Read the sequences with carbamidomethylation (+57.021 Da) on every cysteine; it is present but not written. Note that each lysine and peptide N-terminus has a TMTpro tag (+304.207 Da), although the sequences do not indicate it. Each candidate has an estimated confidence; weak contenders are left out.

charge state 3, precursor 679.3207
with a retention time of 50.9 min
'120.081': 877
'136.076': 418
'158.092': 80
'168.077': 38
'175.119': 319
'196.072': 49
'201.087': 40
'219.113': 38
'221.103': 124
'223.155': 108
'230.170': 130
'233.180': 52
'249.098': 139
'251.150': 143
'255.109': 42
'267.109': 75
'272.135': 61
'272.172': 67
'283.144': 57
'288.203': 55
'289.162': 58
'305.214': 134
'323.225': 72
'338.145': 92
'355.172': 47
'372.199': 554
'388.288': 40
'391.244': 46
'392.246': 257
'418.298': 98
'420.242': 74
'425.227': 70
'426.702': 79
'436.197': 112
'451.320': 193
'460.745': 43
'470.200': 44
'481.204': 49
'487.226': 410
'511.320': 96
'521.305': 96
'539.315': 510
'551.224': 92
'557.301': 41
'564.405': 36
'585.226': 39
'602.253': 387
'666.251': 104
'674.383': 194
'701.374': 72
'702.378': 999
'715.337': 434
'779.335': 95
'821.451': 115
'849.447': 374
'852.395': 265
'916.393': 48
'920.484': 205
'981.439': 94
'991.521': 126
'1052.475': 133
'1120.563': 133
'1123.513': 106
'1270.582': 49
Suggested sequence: SFYFAAEHLDDM(ox)NR [99%]
Modifications: oxidation on M12
Molecular formula: C84[13C]7H131N21[15N]2O28S
Theoretical neutral mass: 2034.9430 Da
Precursor mass error: -1.3 ppm
Explained intensity: 83%
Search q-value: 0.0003
Organism: Rattus norvegicus
Neutral mass: 2034.940 Da
Order not shown by the fragments: none
Annotation: 120.081 [imm F]; 136.076 [imm Y]; 158.092 [y_1-NH3]; 175.119 [y_1]; 201.087 [int AE]; 219.113 [int FA]; 223.155 [int HL-CO]; 251.150 [int HL]; 267.109 [y_4-H2O²⁺]; 272.135 [y_2-NH3]; 289.162 [y_2]; 305.214 [tag ion]; 338.145 [int AEH]; 372.199 [y_3-CH4SO]; 392.246 [b_1]; 436.197 [y_3]; 481.204 [int HLDD]; 487.226 [y_4-CH4SO]; 511.320 [a_2]; 521.305 [b_2-H2O]; 539.315 [b_2]; 551.224 [y_4]; 602.253 [y_5-CH4SO]; 666.251 [y_5]; 674.383 [a_3]; 702.378 [b_3]; 715.337 [y_6-CH4SO]; 779.335 [y_6]; 821.451 [a_4]; 849.447 [b_4]; 852.395 [y_7-CH4SO]; 916.393 [y_7]; 920.484 [b_5]; 981.439 [y_8-CH4SO]; 991.521 [b_6]; 1052.475 [y_9-CH4SO]; 1120.563 [b_7]; 1123.513 [y_10-CH4SO]; 1270.582 [y_11-CH4SO]

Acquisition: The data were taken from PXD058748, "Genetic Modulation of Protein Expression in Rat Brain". The biological material was derived from Rattus norvegicus. Proteins were cut into peptides with trypsin. MS/MS on Orbitrap Fusion, fragmentation by HCD.